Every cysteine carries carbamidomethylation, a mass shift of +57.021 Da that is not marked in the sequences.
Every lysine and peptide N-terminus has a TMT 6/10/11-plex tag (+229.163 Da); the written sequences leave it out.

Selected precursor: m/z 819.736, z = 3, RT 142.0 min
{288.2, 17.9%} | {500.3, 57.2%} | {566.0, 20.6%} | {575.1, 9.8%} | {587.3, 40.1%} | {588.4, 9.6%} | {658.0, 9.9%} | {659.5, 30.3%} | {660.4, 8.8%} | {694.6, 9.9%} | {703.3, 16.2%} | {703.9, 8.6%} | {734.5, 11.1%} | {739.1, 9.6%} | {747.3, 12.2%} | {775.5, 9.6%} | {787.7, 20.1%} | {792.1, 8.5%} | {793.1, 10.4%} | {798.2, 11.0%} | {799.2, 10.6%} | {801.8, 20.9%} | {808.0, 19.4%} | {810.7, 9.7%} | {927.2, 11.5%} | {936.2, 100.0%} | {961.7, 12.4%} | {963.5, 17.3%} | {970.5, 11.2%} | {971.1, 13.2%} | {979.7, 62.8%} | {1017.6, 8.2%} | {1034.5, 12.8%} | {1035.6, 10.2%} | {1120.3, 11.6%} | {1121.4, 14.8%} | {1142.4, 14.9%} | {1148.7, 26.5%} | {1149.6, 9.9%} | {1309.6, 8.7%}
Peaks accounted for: 936.2 [b17++], 979.7 [b18++], 500.3 [y4], 587.3 [y5], 659.5 [b5], 1148.7 [b10], 288.2 [y2], 963.5 [y8], 1142.4 [b21++], 1121.4 [y10], 1034.5 [y9], 927.2 [b17-H2O++], 970.5 [b18-H2O++], 734.5 [y6], 1149.6 [b10 isotope], 588.4 [y5 isotope], 739.1 [b14-H2O++], 660.4 [b5 isotope], 1309.6 [y12]
Putative peptide: SASAISSDSISTSADNFSPDLR
Confidence: very likely, 90%
Modified residues: only the fixed ones | Chemical formula: C99[13C]4H166N27[15N]O41 | Calculated monoisotopic mass: 2456.1870 Da | Matched intensity: 64% | Bond coverage: 10 of 21 | Protein match: Phosphatidylinositol-3,5-bisphosphate 3-phosphatase MTMR2 (Mtmr2, Q9Z2D1) | Protein positions: 41-62 | Species: Mus musculus

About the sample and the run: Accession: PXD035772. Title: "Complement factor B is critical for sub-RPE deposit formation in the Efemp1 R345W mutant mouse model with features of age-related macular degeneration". Sample from Mus musculus. The peptides come from proteins digested with trypsin. The spectra come from Orbitrap Fusion Lumos, and fragmentation was by CID. Low-resolution MS/MS; allow 0.5 m/z on fragment masses.